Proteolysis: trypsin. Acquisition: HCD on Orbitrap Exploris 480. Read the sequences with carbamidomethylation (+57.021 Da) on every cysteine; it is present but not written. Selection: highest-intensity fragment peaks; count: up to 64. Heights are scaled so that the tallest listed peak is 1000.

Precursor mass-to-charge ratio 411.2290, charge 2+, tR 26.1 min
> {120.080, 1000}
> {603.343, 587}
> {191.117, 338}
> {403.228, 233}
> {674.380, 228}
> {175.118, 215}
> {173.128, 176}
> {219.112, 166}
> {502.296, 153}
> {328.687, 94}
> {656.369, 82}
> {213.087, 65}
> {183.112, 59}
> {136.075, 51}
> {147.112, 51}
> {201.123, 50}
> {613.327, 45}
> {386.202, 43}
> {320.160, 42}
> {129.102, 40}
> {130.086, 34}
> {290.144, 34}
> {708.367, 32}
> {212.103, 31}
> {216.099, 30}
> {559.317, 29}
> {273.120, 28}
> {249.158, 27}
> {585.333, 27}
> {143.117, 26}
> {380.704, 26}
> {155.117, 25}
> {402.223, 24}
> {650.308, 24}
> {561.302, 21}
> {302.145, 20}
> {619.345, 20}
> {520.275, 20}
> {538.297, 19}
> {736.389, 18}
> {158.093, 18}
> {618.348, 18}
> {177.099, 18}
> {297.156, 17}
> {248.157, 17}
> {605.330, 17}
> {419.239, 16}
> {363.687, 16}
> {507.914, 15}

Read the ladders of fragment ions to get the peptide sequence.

At charge 2+, a precursor m/z of 411.2290 gives a neutral mass of 820.443 Da.

Here is the y series, read from the C-terminus and starting from water plus a proton (19.018):
y1 175.118: +156.100 = R
y2 290.144: +115.026 = D
y3 403.228: +113.084 = L/I
y4 502.296: +99.068 = V
y5 603.343: +101.047 = T
y6 674.380: +71.037 = A
Spacing between the final y ion and MH+: 147.07 = F

b series read N-terminus first; origin at a proton (1.007):
b2 219.112: +218.105 = possibly A + F
b3 320.160: +101.048 = T

The match is the peptide FATVIDR. Its calculated mass is 820.444 Da. Caveat: nothing in these steps tells L from I.

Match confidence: 99%
Annotation:
m/z 120.080: immonium F
m/z 158.093: y1-NH3
m/z 173.128: int TV-CO
m/z 175.118: y1
m/z 183.112: int TV-H2O
m/z 191.117: a2
m/z 201.123: int TV
m/z 219.112: b2
m/z 273.120: y2-NH3
m/z 290.144: y2
m/z 302.145: b3-H2O
m/z 320.160: b3
m/z 328.687: y6-H2O 2+
m/z 386.202: y3-NH3
m/z 402.223: parent-H2O 2+
m/z 403.228: y3
m/z 502.296: y4
m/z 585.333: y5-H2O
m/z 603.343: y5
m/z 656.369: y6-H2O
m/z 674.380: y6